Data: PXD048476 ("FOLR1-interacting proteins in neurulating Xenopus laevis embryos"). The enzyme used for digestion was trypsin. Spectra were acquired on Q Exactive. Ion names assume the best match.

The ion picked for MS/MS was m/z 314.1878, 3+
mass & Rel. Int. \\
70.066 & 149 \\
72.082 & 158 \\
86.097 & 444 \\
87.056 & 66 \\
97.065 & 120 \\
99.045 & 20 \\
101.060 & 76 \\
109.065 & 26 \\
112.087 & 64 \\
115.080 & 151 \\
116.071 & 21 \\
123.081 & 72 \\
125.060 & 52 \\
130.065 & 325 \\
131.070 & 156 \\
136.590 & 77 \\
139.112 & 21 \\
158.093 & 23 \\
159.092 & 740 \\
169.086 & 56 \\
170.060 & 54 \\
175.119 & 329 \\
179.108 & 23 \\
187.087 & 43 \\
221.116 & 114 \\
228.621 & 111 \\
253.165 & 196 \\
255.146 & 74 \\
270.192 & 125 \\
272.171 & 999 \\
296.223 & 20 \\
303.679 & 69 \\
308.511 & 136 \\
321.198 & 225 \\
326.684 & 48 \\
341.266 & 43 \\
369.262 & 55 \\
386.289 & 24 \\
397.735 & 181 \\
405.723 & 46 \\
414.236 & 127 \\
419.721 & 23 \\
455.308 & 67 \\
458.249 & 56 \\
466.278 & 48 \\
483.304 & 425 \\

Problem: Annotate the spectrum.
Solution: 175.119 [y1], 272.171 [y2], 136.590 [y2++], 458.249 [y3], 414.236 [y6++], 270.192 [b2], 369.262 [b3], 483.304 [b4], 158.093 [y1-NH3], 255.146 [y2-NH3], 221.116 [y3-NH3++], 405.723 [y6-NH3++], 253.165 [b2-NH3], 466.278 [b4-NH3], 326.684 [b5-NH3++], 341.266 [a3], 455.308 [a4], 308.511 [parent-NH3+++], 70.066 [immonium P], 72.082 [immonium V], 86.097 [immonium L/I], 87.056 [immonium N], 112.087 [immonium R-NH3], 159.092 [immonium W]

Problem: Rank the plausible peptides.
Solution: LRVNWPR
ID confidence: 99%

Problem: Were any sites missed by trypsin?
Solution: Yes; the enzyme missed 1, after R2.

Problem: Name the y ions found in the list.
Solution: y1, y2, y3 and y6.